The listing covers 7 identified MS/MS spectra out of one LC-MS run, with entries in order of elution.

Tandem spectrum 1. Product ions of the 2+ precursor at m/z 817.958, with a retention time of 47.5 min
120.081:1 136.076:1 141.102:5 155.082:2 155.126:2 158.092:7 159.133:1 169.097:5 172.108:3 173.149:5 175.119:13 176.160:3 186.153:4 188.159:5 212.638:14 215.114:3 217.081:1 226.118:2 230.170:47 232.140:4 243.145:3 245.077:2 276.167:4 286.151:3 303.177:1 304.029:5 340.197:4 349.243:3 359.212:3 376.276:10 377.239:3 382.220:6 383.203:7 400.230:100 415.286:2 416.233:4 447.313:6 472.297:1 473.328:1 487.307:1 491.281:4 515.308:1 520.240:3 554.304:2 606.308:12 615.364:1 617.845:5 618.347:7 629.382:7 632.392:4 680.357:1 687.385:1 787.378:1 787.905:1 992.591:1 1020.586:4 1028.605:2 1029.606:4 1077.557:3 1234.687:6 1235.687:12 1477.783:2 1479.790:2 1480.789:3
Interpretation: [+229.1629]-FNDGK[+229.1629]VDPAGR isolated at M+1
Probability: 99%
Close rivals: nothing close
Fragment ions:
120.081 1 imm F
136.076 1 ?
141.102 5 int. PA-CO
155.082 2 ?
155.126 2 ?
158.092 7 y1-NH3
159.133 1 ?
169.097 5 int. PA
172.108 3 ?
173.149 5 ?
175.119 13 y1
176.160 3 ?
186.153 4 ?
188.159 5 ?
212.638 14 ?
215.114 3 y2-NH3
217.081 1 ?
226.118 2 int. PAG
230.170 47 whole tag
232.140 4 y2
243.145 3 ?
245.077 2 ?
276.167 4 ?
286.151 3 y3-NH3
303.177 1 y3
304.029 5 ?
340.197 4 ?
349.243 3 a1
359.212 3 ?
376.276 10 ?
377.239 3 b1
382.220 6 y4-H2O
383.203 7 y4-NH3
400.230 100 y4
415.286 2 int. GK[+229.1629]
416.233 4 ?
447.313 6 ?
472.297 1 ?
473.328 1 ?
487.307 1 ?
491.281 4 b2
515.308 1 ?
520.240 3 ?
554.304 2 ?
606.308 12 b3
615.364 1 ?
617.845 5 b7^2
618.347 7 b7^2 M+1
629.382 7 int. DGK[+229.1629]V
632.392 4 ?
680.357 1 ?
687.385 1 ?
787.378 1 ?
787.905 1 ?
992.591 1 a5
1020.586 4 b5
1028.605 2 y8
1029.606 4 y8 M+1
1077.557 3 ?
1234.687 6 b7
1235.687 12 b7 M+1
1477.783 2 ?
1479.790 2 ?
1480.789 3 ?

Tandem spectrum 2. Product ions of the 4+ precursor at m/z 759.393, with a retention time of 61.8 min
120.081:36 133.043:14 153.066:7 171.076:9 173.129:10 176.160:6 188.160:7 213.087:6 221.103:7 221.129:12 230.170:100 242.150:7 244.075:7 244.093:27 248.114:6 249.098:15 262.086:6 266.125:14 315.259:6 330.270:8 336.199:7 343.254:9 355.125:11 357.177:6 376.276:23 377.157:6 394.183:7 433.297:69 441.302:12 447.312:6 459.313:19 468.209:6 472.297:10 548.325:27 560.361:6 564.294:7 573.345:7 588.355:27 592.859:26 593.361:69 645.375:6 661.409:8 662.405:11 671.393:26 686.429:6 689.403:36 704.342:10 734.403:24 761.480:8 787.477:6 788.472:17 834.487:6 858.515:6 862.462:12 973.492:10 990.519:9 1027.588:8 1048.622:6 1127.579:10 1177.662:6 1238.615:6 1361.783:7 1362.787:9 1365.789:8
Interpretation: K[+229.1629]TETVC[+57.0215]TFQDGALVQHQQWDGK[+229.1629]
Probability: 95%
Close rivals: nothing close
Fragment ions:
120.081 36 imm F
133.043 14 imm C(cam)
153.066 7 ?
171.076 9 ?
173.129 10 ?
176.160 6 ?
188.160 7 ?
213.087 6 ?
221.103 7 ?
221.129 12 ?
230.170 100 whole tag
242.150 7 int. GAL
244.075 7 int. C[+57.0215]T-H2O
244.093 27 int. QD
248.114 6 ?
249.098 15 ?
262.086 6 int. C[+57.0215]T
266.125 14 int. QH
315.259 6 ?
330.270 8 a1
336.199 7 b4-H2O^2
343.254 9 ?
355.125 11 ?
357.177 6 int. DGAL
376.276 23 y1
377.157 6 ?
394.183 7 int. QHQ
433.297 69 y2
441.302 12 b2-H2O
447.312 6 ?
459.313 19 b2
468.209 6 ?
472.297 10 ?
548.325 27 y3
560.361 6 a3
564.294 7 y7^2
573.345 7 ?
588.355 27 b3
592.859 26 ?
593.361 69 ?
645.375 6 ?
661.409 8 a4
662.405 11 ?
671.393 26 b4-H2O
686.429 6 ?
689.403 36 b4
704.342 10 ?
734.403 24 y4
761.480 8 ?
787.477 6 ?
788.472 17 b5
834.487 6 ?
858.515 6 ?
862.462 12 y5
973.492 10 y6-NH3
990.519 9 y6
1027.588 8 ?
1048.622 6 ?
1127.579 10 y7
1177.662 6 ?
1238.615 6 y8-NH3
1361.783 7 ?
1362.787 9 ?
1365.789 8 ?

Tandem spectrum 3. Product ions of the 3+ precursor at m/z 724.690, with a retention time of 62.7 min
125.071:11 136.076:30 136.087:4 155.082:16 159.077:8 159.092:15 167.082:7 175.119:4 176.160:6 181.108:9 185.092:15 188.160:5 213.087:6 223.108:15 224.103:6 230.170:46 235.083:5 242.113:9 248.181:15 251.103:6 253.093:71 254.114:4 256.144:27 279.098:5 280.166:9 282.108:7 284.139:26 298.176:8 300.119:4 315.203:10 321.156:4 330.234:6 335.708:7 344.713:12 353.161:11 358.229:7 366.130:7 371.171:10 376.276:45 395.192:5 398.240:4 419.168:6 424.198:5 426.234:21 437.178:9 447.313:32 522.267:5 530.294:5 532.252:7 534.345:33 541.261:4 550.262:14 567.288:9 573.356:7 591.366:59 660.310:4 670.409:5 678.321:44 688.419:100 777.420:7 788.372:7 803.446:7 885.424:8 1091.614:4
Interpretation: HDPSLQPWSASYDPGSAK[+229.1629]
Probability: 99%
Close rivals: nothing close
Fragment ions:
125.071 11 ?
136.076 30 imm Y
136.087 4 ?
155.082 16 int. PG
159.077 8 int. SA
159.092 15 imm W
167.082 7 int. PS-H2O
175.119 4 ?
176.160 6 ?
181.108 9 ?
185.092 15 int. PS
188.160 5 ?
213.087 6 int. DP
223.108 15 int. SY-CO
224.103 6 int. PGS-H2O
230.170 46 whole tag
235.083 5 b2-H2O
242.113 9 int. PGS
248.181 15 ?
251.103 6 int. SY
253.093 71 b2
254.114 4 ?
256.144 27 int. PW-CO
279.098 5 int. YD
280.166 9 int. PSL-H2O
282.108 7 int. DPS-H2O
284.139 26 int. PW
298.176 8 int. PSL
300.119 4 int. DPS
315.203 10 ?
321.156 4 ?
330.234 6 ?
335.708 7 y5-H2O^2
344.713 12 y5^2
353.161 11 int. PWS-H2O
358.229 7 ?
366.130 7 int. SYD
371.171 10 int. PWS
376.276 45 y1
395.192 5 ?
398.240 4 ?
419.168 6 b4-H2O
424.198 5 ?
426.234 21 int. PSLQ
437.178 9 b4
447.313 32 y2
522.267 5 a5
530.294 5 ?
532.252 7 b5-H2O
534.345 33 y3
541.261 4 ?
550.262 14 b5
567.288 9 ?
573.356 7 y4-H2O
591.366 59 y4
660.310 4 b6-H2O
670.409 5 y5-H2O
678.321 44 b6
688.419 100 y5
777.420 7 ?
788.372 7 ?
803.446 7 y6
885.424 8 ?
1091.614 4 ?

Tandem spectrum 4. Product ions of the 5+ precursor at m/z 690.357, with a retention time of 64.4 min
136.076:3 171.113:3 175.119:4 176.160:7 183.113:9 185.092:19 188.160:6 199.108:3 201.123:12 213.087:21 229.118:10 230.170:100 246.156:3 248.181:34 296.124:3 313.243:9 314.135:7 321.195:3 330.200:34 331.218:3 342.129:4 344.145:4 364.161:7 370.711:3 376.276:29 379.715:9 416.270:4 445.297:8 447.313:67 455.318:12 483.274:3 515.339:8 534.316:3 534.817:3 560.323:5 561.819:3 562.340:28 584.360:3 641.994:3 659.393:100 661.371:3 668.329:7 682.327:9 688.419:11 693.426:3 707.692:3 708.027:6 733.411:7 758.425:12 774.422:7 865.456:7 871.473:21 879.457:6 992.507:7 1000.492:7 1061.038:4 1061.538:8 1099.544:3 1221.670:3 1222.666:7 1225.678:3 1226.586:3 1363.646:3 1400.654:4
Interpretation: IDDPTDSK[+229.1629]PEDWDK[+229.1629]PEHIPDPDAK[+229.1629]
Probability: 90%
Close rivals: nothing close
Fragment ions:
136.076 3 ?
171.113 3 int. PT-CO
175.119 4 ?
176.160 7 ?
183.113 9 ?
185.092 19 int. DP-CO
188.160 6 ?
199.108 3 int. PT
201.123 12 a2
213.087 21 int. DP
229.118 10 b2
230.170 100 whole tag
246.156 3 ?
248.181 34 ?
296.124 3 int. DPT-H2O
313.243 9 ?
314.135 7 int. DPT
321.195 3 y4-H2O^2
330.200 34 y4^2
331.218 3 ?
342.129 4 int. PED
344.145 4 b3
364.161 7 int. PEH
370.711 3 ?
376.276 29 y1
379.715 9 ?
416.270 4 ?
445.297 8 int. SK[+229.1629]
447.313 67 y2
455.318 12 int. K[+229.1629]P
483.274 3 ?
515.339 8 ?
534.316 3 ?
534.817 3 ?
560.323 5 int. DSK[+229.1629]
561.819 3 ?
562.340 28 y3
584.360 3 int. K[+229.1629]PE
641.994 3 ?
659.393 100 y4
661.371 3 int. TDSK[+229.1629]
668.329 7 ?
682.327 9 ?
688.419 11 ?
693.426 3 ?
707.692 3 ?
708.027 6 ?
733.411 7 ?
758.425 12 int. PTDSK[+229.1629]
774.422 7 y5
865.456 7 ?
871.473 21 y6
879.457 6 ?
992.507 7 ?
1000.492 7 int. PEDWDK[+229.1629]
1061.038 4 ?
1061.538 8 ?
1099.544 3 b15^2
1221.670 3 ?
1222.666 7 ?
1225.678 3 ?
1226.586 3 ?
1363.646 3 ?
1400.654 4 ?

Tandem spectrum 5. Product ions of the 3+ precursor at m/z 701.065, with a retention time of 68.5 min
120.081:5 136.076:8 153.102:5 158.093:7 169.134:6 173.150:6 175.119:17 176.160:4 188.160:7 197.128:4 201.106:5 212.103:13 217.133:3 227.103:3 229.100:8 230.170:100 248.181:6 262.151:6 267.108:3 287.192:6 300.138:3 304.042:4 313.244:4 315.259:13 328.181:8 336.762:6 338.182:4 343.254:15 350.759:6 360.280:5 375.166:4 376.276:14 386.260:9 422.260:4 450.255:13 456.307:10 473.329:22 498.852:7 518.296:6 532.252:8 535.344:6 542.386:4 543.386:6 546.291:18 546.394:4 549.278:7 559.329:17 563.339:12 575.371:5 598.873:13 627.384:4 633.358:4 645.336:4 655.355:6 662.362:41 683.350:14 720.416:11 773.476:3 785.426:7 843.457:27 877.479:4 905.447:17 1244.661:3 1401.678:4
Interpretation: [+229.1629]-LK[+229.1629]PNLGN[+0.9840]GADLPNYR
Probability: 95%
Close rivals: nothing close
Fragment ions:
120.081 5 ?
136.076 8 imm Y
153.102 5 ?
158.093 7 y1-NH3
169.134 6 ?
173.150 6 ?
175.119 17 y1
176.160 4 ?
188.160 7 ?
197.128 4 ?
201.106 5 ?
212.103 13 ?
217.133 3 ?
227.103 3 ?
229.100 8 ?
230.170 100 whole tag
248.181 6 ?
262.151 6 ?
267.108 3 ?
287.192 6 ?
300.138 3 ?
304.042 4 ?
313.244 4 ?
315.259 13 a1
328.181 8 ?
336.762 6 ?
338.182 4 y2
343.254 15 b1
350.759 6 b2^2
360.280 5 ?
375.166 4 int. PNY
376.276 14 ?
386.260 9 ?
422.260 4 ?
450.255 13 ?
456.307 10 b4^2
473.329 22 ?
498.852 7 ?
518.296 6 ?
532.252 8 y4-NH3
535.344 6 ?
542.386 4 ?
543.386 6 ?
546.291 18 ?
546.394 4 ?
549.278 7 y4
559.329 17 ?
563.339 12 ?
575.371 5 ?
598.873 13 b7^2
627.384 4 b8^2
633.358 4 ?
645.336 4 y5-NH3
655.355 6 ?
662.362 41 y5
683.350 14 ?
720.416 11 b10^2
773.476 3 ?
785.426 7 ?
843.457 27 ?
877.479 4 ?
905.447 17 y8
1244.661 3 ?
1401.678 4 y13

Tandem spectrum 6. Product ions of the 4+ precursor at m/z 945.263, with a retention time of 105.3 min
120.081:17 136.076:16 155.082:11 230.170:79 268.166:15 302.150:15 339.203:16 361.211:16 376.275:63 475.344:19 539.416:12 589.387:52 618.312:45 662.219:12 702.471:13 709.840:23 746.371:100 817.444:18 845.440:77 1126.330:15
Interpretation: [+229.1629]-MQEQVPGFTPGLAILQVGDRDDSNLYINVK[+229.1629] isolated at M+2
Probability: 85%
Close rivals: none of these, probability 15%
Fragment ions:
120.081 17 imm F
136.076 16 imm Y
155.082 11 int. PG
230.170 79 whole tag
268.166 15 int. PGL
302.150 15 int. PGF
339.203 16 int. PGLA
361.211 16 b1
376.275 63 y1
475.344 19 y2
539.416 12 ?
589.387 52 y3
618.312 45 b3
662.219 12 ?
702.471 13 y4
709.840 23 ?
746.371 100 b4
817.444 18 a5
845.440 77 b5
1126.330 15 ?

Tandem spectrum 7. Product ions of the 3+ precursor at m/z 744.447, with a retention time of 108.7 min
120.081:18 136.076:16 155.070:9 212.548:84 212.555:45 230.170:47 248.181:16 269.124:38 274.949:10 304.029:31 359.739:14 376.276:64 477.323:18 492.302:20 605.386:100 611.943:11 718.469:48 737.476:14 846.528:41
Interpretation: [+229.1629]-VYLIQGTQVYVFLTK[+229.1629] isolated at M+1
Probability: 98%
Close rivals: nothing close
Fragment ions:
120.081 18 imm F
136.076 16 imm Y
155.070 9 ?
212.548 84 ?
212.555 45 ?
230.170 47 whole tag
248.181 16 ?
269.124 38 ?
274.949 10 ?
304.029 31 ?
359.739 14 ?
376.276 64 y1
477.323 18 y2
492.302 20 b2
605.386 100 b3
611.943 11 ?
718.469 48 b4
737.476 14 y4
846.528 41 b5

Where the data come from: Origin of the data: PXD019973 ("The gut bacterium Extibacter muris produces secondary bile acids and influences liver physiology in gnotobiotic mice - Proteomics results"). The sample originates from Mus musculus. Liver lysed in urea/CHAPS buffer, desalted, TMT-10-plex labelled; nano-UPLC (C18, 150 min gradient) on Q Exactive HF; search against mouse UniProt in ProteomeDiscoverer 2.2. Sample details: material: liver. The protease here was trypsin. Instrument | Q Exactive HF.